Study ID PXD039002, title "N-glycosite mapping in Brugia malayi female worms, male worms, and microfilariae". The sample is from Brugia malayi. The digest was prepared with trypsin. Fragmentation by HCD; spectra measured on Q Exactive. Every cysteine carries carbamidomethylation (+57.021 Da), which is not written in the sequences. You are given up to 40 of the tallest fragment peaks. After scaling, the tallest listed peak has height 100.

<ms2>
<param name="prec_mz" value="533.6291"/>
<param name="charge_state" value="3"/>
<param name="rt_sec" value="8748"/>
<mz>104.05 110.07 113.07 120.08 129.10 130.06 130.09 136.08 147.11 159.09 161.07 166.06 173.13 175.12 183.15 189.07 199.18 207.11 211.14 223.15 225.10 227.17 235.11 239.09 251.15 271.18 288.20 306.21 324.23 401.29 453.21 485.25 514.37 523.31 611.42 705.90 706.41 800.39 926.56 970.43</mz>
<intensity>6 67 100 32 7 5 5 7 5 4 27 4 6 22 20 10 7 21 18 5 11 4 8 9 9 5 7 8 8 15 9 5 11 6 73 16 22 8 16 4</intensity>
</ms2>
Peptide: GMSFLHSLDPLILR, 99%
PTMs: none
Monoisotopic mass: 1597.8650 Da
Backbone bonds with an ion: 7 of 13
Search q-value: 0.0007
Protein: BMA-PAT-4 (bma-pat-4, A0A0H5S8R0)
Stretches of unproven order: G1-M2, S3-H6, S7-D9
Ions assigned:
- 175.12: y1
- 288.20: y2
- 401.29: y3
- 514.37: y4
- 611.42: y5
- 306.21: y5^2
- 926.56: y8
- 705.90: y12^2
- 189.07: b2
- 271.18: y2-NH3
- 523.31: y9-H2O^2
- 970.43: b9-H2O
- 161.07: a2
- 183.15: int(PL-CO)
- 199.18: int(LI-CO)
- 207.11: int(SF-CO)
- 211.14: int(PL)
- 223.15: int(LH-CO)
- 225.10: int(HS)
- 227.17: int(LI)
- 235.11: int(SF)
- 251.15: int(LH)
- 324.23: int(PLI)
- 453.21: int(HSLD)
- 485.25: int(SFLH)
- 104.05: imm(M)
- 110.07: imm(H)
- 120.08: imm(F)
- 706.41: y12^2 M+1